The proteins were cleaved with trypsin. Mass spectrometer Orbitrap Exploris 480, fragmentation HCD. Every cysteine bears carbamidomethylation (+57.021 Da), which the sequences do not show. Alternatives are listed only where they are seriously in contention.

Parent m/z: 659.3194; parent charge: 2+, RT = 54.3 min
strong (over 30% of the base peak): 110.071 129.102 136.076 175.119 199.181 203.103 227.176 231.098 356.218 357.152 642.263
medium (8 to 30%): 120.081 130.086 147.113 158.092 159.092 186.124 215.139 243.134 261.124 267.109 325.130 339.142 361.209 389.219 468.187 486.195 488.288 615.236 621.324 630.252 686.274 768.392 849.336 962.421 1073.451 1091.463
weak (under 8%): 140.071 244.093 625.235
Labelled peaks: y3 at 357.152, y4 at 486.195, y5 at 615.236, y6 at 686.274, y7 at 849.336, y8 at 962.421, y9 at 1091.463, b2 at 227.176, b3 at 356.218, y3-H2O at 339.142, y4-H2O at 468.187, y9-H2O at 1073.451, a2 at 199.181, int(IE-CO) at 215.139, int(IE) at 243.134, int(EH) at 267.109, imm(H) at 110.071, imm(Y) at 136.076
Top candidate: IIELYAEEHSN - secure, 99%
Mods: none
Molecular formula: C58H88N14O21
Calculated mass: 1316.6248 Da
Mass error: -0.5 ppm
Intensity explained: 53%
Backbone bonds with an ion: 7 of 10
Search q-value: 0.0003
Measured neutral mass: 1316.624 Da
Order not shown by the fragments: H9-N11